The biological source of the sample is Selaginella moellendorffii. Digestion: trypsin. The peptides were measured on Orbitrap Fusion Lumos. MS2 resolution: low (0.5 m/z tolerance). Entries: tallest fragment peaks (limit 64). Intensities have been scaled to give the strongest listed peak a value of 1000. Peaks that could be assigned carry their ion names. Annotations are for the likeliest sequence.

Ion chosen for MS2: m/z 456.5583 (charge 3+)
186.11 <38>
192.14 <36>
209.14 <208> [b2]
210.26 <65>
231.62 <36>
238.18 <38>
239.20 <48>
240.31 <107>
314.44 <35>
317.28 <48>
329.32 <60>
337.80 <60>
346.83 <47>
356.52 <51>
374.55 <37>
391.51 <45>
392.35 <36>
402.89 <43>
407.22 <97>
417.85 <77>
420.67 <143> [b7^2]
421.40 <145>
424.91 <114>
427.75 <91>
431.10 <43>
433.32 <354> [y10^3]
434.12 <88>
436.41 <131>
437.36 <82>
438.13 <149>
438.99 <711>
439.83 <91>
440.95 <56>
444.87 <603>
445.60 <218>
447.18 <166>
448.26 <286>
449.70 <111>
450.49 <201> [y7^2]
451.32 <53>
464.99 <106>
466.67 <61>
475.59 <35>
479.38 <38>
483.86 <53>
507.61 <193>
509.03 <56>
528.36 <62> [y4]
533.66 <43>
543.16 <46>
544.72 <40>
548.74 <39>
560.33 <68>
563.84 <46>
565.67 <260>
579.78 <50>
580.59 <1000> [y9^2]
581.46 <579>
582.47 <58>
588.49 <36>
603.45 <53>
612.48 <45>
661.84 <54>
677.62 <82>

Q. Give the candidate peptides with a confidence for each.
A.
1. AHFIAHYHSER (prob. 0.85)

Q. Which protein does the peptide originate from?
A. Thioredoxin domain-containing protein (SELMODRAFT_94818, D8RJH9), residues 80 to 90.